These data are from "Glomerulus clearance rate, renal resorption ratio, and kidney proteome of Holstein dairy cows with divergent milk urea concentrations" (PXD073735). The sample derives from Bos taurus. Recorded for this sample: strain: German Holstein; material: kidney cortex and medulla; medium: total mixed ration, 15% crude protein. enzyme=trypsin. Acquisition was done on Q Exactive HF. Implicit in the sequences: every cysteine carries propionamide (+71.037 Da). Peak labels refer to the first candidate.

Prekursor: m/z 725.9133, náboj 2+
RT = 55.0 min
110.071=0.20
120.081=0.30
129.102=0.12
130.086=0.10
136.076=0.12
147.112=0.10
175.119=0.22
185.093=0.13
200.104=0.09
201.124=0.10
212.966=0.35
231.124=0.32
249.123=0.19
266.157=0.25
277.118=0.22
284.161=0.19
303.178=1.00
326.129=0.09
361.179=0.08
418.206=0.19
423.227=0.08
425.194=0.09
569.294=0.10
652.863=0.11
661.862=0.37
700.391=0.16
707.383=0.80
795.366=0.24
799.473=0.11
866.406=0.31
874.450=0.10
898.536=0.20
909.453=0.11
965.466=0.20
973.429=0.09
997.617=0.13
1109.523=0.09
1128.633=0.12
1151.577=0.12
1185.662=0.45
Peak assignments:
* 175.119 = y(1)+
* 700.391 = y(6)+
* 799.473 = y(7)+
* 898.536 = y(8)+
* 997.617 = y(9)+
* 1128.633 = y(10)+
* 1185.662 = y(11)+
* 661.862 = y(12)++
* 266.157 = b(2)+
* 652.863 = y(12)-H2O++
* 284.161 = int(VSP)
* 326.129 = int(HGM)
* 425.194 = int(HGMV)
* 110.071 = Imm-H
Assignment: KHGMVVVSPVLER
ID confidence: firm
Mods: none; Formula: C64H111N19O17S; Monoisotopic mass: 1449.8126 Da; Mass error: -0.4 ppm; Share of listed intensity explained: 32%; Backbone bonds with an ion: 8 of 12; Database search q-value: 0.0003; Observed mass: 1449.812 Da; Order taken from the database: S8-E12